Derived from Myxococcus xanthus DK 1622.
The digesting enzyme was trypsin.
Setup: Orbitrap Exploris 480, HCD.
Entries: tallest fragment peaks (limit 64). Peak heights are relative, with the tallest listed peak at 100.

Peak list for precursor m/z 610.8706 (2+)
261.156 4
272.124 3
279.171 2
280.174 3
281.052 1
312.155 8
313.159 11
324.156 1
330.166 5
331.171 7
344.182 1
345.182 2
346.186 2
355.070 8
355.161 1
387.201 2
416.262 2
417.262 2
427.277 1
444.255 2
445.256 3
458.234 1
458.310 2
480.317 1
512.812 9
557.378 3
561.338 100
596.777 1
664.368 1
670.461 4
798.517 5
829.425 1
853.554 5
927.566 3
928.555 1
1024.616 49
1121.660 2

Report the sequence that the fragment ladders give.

Given a precursor m/z of 610.8706 and a charge of 2+, the neutral mass equals 1219.727 Da.

y series | from C-terminus | start H2O + H+ (19.018):
y ion 458.310: +439.292 = an unassigned stretch
y ion 557.378: +99.068 = V
y ion 670.461: +113.083 = L/I
y ion 798.517: +128.056 = Q
y ion 927.566: +129.049 = E
y ion 1024.616: +97.050 = P
y ion 1121.660: +97.044 = P
MH+ minus the last y ion: 99.07 = V

So far the sequence reads VPPEQLV[439.292], with masses in place of the unread parts. L = Leu or Ile.

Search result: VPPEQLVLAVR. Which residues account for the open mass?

Gap 439.292 -> LAVR (439.291)
Total: 1219.729 Da calculated, 1219.727 Da from the precursor.

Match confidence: 0.99
Peak labels: 458.310 is y4; 557.378 is y5; 670.461 is y6; 798.517 is y7; 927.566 is y8; 1024.616 is y9; 512.812 is y9++; 1121.660 is y10; 561.338 is y10++; 664.368 is b6; 324.156 is internal-PPE; 355.161 is internal-PEQ